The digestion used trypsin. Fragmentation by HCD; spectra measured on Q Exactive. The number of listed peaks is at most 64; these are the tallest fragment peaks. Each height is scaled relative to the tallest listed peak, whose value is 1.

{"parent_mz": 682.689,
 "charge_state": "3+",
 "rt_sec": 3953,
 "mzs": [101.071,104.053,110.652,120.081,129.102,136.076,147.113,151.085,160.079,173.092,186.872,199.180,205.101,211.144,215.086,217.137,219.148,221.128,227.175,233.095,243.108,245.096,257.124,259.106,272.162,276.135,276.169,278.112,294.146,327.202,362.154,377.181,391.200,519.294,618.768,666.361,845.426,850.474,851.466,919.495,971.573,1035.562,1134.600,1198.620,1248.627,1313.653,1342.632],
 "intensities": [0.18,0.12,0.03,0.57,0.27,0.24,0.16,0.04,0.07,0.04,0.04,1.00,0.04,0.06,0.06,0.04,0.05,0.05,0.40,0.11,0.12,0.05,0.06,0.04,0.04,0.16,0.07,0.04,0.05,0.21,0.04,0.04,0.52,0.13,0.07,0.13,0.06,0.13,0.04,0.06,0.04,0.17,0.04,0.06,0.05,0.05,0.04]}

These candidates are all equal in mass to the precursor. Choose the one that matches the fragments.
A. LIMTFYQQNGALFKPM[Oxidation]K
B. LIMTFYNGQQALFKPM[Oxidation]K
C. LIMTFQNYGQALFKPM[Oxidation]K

C.

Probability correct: 99%
Annotated peaks:
147.113,y1
294.146,y2
391.200,y3
519.294,y4
666.361,y5
850.474,y7
1035.562,y9
1198.620,y10
227.175,b2
129.102,y1-H2O
276.135,y2-H2O
327.202,y3-CH4SO
199.180,a2
205.101,MT-CO internal
215.086,MT-H2O internal
233.095,MT internal
243.108,QN internal
245.096,PM[Oxidation] internal
257.124,GQA internal
276.169,FK internal
278.112,NY internal
377.181,TFQ internal
101.071,imm. Q
104.053,imm. M
120.081,imm. F
136.076,imm. Y